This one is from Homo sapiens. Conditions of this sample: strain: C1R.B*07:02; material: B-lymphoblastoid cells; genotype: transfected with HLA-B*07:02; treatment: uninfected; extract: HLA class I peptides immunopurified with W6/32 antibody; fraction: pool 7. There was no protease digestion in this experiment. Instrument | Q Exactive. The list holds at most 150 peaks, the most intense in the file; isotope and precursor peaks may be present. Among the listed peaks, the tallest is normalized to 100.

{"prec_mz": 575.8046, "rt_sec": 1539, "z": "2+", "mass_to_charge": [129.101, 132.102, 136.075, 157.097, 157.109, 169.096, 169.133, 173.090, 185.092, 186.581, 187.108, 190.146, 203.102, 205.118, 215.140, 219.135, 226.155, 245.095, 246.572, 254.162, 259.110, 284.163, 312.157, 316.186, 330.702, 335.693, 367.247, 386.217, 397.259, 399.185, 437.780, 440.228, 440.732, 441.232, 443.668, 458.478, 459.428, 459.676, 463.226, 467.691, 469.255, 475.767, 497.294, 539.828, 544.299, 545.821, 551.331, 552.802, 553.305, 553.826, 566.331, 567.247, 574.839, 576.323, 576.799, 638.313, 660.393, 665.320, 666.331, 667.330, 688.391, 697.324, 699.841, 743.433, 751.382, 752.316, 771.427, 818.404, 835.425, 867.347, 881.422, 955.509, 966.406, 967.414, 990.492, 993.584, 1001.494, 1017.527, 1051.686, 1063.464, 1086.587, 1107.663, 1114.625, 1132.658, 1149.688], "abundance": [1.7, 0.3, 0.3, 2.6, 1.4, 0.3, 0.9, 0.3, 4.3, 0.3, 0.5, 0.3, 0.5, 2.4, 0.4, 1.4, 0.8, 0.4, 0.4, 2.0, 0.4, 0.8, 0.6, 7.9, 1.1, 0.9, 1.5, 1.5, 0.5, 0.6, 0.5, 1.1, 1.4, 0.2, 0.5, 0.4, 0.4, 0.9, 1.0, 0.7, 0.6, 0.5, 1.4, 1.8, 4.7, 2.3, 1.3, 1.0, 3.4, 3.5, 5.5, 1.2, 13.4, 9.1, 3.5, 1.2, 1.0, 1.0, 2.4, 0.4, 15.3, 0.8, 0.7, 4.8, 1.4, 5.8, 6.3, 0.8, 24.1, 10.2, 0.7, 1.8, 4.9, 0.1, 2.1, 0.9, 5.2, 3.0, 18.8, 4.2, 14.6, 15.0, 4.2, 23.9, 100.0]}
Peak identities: [(132.10, "y_1+ +L"), (219.14, "y_2+ +S"), (316.19, "y_3+ +P"), (463.23, "y_4+ +M[Oxidation]"), (254.16, "b_2+ +RP"), (367.25, "b_3+ +I"), (551.33, "b_5+ +PS"), (688.39, "b_6+ +H"), (835.43, "b_7+ +M[Oxidation]"), (440.23, "y_8-H2O++"), (335.69, "b_6-H2O++"), (771.43, "b_7-CH4SO+"), (818.40, "b_7-NH3+"), (955.51, "b_9-CH4SO+"), (1001.49, "b_9-H2O+"), (660.39, "a_6+")]
Candidate: RPIPSHM[Oxidation]PSL [99%]
PTMs: oxidation on M7
Chemical formula: C50H83N15O14S
Species: Homo sapiens
Observed mass: 1149.595 Da
Residues the ladder does not order: R1-P2, P4-S5